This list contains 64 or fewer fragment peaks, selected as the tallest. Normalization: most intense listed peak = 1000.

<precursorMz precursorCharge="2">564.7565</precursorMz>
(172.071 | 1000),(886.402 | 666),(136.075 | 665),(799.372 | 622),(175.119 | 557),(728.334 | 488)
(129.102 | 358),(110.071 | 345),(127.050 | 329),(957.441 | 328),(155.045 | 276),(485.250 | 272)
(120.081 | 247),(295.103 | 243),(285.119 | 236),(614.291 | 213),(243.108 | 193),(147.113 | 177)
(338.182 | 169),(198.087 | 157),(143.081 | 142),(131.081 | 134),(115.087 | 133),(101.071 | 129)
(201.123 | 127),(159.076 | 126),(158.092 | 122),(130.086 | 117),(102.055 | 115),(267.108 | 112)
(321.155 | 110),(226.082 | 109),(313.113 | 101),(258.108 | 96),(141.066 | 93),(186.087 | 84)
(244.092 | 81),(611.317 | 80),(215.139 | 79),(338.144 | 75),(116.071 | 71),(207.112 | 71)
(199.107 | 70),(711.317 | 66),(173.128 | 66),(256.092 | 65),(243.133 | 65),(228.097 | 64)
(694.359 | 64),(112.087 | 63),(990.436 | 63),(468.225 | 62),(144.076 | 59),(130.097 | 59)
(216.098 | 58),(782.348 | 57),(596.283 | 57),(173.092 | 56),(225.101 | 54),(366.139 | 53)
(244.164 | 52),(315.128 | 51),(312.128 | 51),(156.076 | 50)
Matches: {"GNASANEFYR": "firm, 99%"}
Chemical formula: C48H69N15O17; Precursor error: -1.0 ppm; Source protein: Huntingtin interacting protein 1 (Hip1, Q8MQJ8); Position in protein: 963-972; Species: Drosophila melanogaster; Precursor neutral mass: 1127.498 Da; Order taken from the database: G1-N2
Explained peaks: [(102.055, "immonium E"), (112.087, "immonium R-NH3"), (120.081, "immonium F"), (131.081, "int(AS-CO)"), (136.075, "immonium Y"), (141.066, "int(AS-H2O)"), (144.076, "a(2)+"), (155.045, "b(2)-NH3+"), (158.092, "y(1)-NH3+"), (159.076, "int(AS)"), (172.071, "b(2)+"), (175.119, "y(1)+"), (186.087, "int(NA)"), (216.098, "int(NE-CO)"), (225.101, "b(3)-H2O+"), (226.082, "b(3)-NH3+"), (243.108, "b(3)+"), (244.092, "int(NE)"), (312.128, "b(4)-H2O+"), (313.113, "b(4)-NH3+"), (315.128, "int(ANE)"), (321.155, "y(2)-NH3+"), (338.182, "y(2)+"), (468.225, "y(3)-NH3+"), (485.250, "y(3)+"), (596.283, "y(4)-H2O+"), (614.291, "y(4)+"), (728.334, "y(5)+"), (782.348, "y(6)-NH3+"), (799.372, "y(6)+"), (886.402, "y(7)+"), (957.441, "y(8)+")]

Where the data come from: The sample was obtained from Drosophila melanogaster. Protease used: trypsin. Tandem mass spectra were obtained on Q Exactive by means of HCD fragmentation.